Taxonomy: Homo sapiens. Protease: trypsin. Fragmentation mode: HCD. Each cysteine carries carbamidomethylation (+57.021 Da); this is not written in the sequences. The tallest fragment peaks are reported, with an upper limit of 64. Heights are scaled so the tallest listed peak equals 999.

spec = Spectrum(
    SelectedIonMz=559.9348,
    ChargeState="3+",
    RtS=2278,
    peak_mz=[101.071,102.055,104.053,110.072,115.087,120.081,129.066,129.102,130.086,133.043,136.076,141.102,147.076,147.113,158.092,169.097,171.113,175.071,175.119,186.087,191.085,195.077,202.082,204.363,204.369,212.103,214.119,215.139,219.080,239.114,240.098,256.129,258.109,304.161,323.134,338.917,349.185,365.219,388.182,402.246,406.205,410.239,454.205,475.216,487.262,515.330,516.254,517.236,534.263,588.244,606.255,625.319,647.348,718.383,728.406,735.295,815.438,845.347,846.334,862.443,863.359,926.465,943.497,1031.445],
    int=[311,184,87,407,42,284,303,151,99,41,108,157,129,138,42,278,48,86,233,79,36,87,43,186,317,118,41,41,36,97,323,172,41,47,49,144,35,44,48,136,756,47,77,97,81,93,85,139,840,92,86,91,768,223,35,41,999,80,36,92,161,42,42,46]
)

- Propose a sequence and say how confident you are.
  SSVNSMEQPALQGSSR (0.99)

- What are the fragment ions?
  175.12 is y1, 349.19 is y3, 406.21 is y4, 534.26 is y5, 647.35 is y6, 718.38 is y7, 815.44 is y8, 943.50 is y9, 175.07 is b2, 388.18 is b4, 475.22 is b5, 606.26 is b6, 735.30 is b7, 863.36 is b8, 1031.45 is b10, 158.09 is y1-NH3, 516.25 is y5-H2O, 517.24 is y5-NH3, 926.47 is y9-NH3, 256.13 is b3-H2O, 588.24 is b6-H2O, 845.35 is b8-H2O, 846.33 is b8-NH3, 147.08 is a2, 141.10 is internal PA-CO, 169.10 is internal PA, 186.09 is internal QG, 191.09 is internal SM-CO, 202.08 is internal NS, 214.12 is internal VN, 219.08 is internal SM, 240.10 is internal EQ-H2O, 258.11 is internal EQ, 410.24 is internal QPAL, 101.07 is Imm-Q, 102.06 is Imm-E, 104.05 is Imm-M

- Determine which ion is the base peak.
  The peak at m/z 815.438 is assigned to y8, which represents the last 8 residues (PALQGSSR), charge 1+.

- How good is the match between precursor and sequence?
  Error +2.2 ppm vs. calculated m/z 559.9335.

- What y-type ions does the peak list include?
  y1, y3, y4, y5, y6, y7, y8 and y9.

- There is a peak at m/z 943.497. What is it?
  m/z 943.497 is y9: the last 9 residues (QPALQGSSR), charge 1+.